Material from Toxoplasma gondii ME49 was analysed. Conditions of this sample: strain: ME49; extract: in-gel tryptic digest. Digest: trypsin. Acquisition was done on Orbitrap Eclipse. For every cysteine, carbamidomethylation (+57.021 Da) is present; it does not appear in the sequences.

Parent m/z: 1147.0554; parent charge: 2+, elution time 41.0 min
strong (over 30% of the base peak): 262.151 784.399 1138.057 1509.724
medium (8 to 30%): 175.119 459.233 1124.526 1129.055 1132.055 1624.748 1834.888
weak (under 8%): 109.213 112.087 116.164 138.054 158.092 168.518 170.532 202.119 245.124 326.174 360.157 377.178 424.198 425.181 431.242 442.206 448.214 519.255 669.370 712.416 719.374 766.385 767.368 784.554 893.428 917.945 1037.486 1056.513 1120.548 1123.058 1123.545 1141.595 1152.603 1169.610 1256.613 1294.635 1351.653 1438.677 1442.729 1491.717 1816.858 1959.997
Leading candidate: QSSRPLDASGGISGSSSSLAADSR - confident, 99%
Modified residues: none; Formula: C90H153N31O39; Error: +0.9 ppm; Matched intensity: 86%; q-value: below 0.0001; Source protein: Transmembrane protein (TGME49_311230, A0A125YPQ0); Species: Toxoplasma gondii; Observed mass: 2292.096 Da
Fragment annotation:
y1 +R: 175.119
y2 +S: 262.151
y3 +D: 377.178
y4 +A: 448.214
y5 +A: 519.255
y7 +SL: 719.374
y9 +SS: 893.428
y11 +GS: 1037.486
y12 +S: 1124.526
y14 +GI: 1294.635
y15 +G: 1351.653
y16 +S: 1438.677
y17 +A: 1509.724
y18 +D: 1624.748
y20 +PL: 1834.888
y20(2+): 917.945
b4: 459.233
b6 +PL: 669.370
b7 +D: 784.399
b11: 1056.513
b12 +I: 1169.610
b13 +S: 1256.613
y1-NH3: 158.092
y2-NH3: 245.124
y3-NH3: 360.157
y17-H2O: 1491.717
y20-H2O: 1816.858
b4-NH3: 442.206
b7-H2O: 766.385
b7-NH3: 767.368
a12: 1141.595
p-H2O(2+): 1138.057
int PLD: 326.174
immonium R-NH3: 112.087